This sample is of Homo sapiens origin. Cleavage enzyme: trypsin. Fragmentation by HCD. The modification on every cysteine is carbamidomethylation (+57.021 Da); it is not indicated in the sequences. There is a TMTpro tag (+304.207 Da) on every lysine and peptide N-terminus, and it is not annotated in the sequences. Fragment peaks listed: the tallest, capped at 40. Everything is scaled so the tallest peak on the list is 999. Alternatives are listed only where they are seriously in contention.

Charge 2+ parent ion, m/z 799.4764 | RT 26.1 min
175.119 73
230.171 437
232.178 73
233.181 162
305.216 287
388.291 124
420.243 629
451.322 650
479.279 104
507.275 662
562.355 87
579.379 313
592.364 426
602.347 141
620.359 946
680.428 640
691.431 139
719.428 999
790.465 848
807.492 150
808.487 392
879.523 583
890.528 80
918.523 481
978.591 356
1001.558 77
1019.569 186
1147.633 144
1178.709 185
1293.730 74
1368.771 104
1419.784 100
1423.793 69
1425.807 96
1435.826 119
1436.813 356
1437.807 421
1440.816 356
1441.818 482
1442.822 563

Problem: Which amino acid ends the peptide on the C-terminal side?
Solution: Lysine, i.e. K.

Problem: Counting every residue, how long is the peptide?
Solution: It has 9 residues.

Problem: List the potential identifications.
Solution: DSIVAQTQK - near certain

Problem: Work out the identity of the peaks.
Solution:
- 719.428: b4
- 620.359: b3
- 790.465: b5
- 507.275: b2
- 451.322: y1
- 680.428: y3
- 420.243: b1
- 879.523: y5
- 918.523: b6
- 592.364: a3
- 808.487: y4
- 978.591: y6
- 579.379: y2
- 305.216: intact tag
- 1019.569: b7
- 1178.709: y8
- 1147.633: b8
- 602.347: b3-H2O
- 691.431: a4
- 479.279: a2
- 562.355: y2-NH3
- 890.528: a6
- 1001.558: b7-H2O